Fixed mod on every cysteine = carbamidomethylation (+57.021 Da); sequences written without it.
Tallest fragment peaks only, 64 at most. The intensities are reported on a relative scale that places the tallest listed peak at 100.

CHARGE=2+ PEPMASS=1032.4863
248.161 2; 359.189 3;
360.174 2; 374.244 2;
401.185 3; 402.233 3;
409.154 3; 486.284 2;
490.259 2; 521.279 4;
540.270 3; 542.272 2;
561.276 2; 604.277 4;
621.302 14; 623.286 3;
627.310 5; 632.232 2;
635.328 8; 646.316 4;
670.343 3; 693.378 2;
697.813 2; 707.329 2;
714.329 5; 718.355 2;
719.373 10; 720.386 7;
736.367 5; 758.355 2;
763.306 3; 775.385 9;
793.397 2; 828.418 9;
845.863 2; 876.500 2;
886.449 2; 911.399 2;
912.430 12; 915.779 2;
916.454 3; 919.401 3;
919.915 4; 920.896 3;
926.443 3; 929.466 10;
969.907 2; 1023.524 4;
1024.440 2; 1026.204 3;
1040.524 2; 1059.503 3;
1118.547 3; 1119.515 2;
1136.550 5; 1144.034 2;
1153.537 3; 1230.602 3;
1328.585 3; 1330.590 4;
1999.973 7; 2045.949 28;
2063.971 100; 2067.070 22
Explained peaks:
y2	248.161
y3-H2O	359.189
y3-NH3	360.174
b3	374.244
b4	521.279
y4	540.270
y5	627.310
b5	635.328
y6	714.329
b6-H2O	718.355
b6	736.367
b7-H2O	775.385
b7	793.397
y15^2	845.863
y8	912.430
y16^2	919.401
y9	1059.503
y12	1328.585
prec	2063.971
Plausible peptides:
1. ILFM[Oxidation]NTGPDFPTSSYETK 0.99
PTMs: oxidation on M4; Formula: C93H138N20O31S; Precursor mass error: +1.1 ppm; Matched intensity: 46%; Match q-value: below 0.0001; Precursor neutral mass: 2062.958 Da
Apparently also in the isolation window: LTFQMVDDSVTPEDIAAGR (2+), giving b5 621.302, y8 828.418, y9 929.466, y12 1230.602

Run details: Species sampled: Caulobacter vibrioides NA1000. Sample details: strain: NA1000; material: whole cells. Cleavage enzyme: trypsin. What were the spectra measured on? timsTOF Pro.